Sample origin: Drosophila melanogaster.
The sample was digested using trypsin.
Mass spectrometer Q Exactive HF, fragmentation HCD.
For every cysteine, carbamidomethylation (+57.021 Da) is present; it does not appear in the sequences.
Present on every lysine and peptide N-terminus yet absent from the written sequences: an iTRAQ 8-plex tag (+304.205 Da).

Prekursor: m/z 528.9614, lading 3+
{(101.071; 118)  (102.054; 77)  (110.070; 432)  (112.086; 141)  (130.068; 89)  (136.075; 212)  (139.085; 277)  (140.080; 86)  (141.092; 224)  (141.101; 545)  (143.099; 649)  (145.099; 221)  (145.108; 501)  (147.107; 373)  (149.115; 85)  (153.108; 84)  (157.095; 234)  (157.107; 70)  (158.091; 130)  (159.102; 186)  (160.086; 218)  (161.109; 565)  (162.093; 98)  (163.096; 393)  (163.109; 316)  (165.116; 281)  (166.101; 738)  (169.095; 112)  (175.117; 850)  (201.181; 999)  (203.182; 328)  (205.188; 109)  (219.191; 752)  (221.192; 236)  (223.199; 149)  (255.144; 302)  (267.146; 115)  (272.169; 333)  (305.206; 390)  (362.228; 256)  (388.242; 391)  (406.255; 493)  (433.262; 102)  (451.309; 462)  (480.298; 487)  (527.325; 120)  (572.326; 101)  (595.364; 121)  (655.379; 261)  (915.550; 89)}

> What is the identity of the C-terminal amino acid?
The residue is arginine (R).

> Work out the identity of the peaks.
175.117: y1
272.169: y2
915.550: y5
406.255: b1
157.107: y1-H2O
158.091: y1-NH3
255.144: y2-NH3
572.326: b3-H3PO4
112.086: immonium R-NH3

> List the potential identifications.
TPS(ph)PNKPR 0.90; or T(ph)PSPNKPR 0.05
The doubt is over which residue is modified.

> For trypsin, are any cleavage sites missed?
It has none.

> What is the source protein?
Maternal protein exuperantia (exu, P28750), residues 465 to 472.

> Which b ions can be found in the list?
b1.